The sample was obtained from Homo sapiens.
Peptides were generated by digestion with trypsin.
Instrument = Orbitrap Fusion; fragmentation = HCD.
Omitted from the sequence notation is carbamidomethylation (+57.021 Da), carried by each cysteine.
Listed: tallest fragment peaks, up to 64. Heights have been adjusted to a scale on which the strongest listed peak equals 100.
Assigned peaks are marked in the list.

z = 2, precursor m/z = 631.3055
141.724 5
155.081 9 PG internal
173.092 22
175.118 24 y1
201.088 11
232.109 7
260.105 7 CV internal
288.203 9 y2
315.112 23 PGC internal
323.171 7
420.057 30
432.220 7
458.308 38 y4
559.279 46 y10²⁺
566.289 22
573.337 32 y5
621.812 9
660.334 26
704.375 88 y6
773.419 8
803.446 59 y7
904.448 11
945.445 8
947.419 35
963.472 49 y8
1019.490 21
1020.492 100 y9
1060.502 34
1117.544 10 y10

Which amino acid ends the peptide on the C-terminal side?
Arginine, written R.

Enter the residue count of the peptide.
Number of residues: 12.

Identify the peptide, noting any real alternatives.
GSPGCVMDAVLR
How sure: almost certain

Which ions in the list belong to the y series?
y1, y2, y4, y5, y6, y7, y8, y9 and y10.

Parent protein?
Ankyrin repeat and SOCS box protein 1 (ASB1, Q9Y576), residues 234 to 245.

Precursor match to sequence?
The calculated m/z equals 631.3050; accordingly, the error equals +0.8 ppm.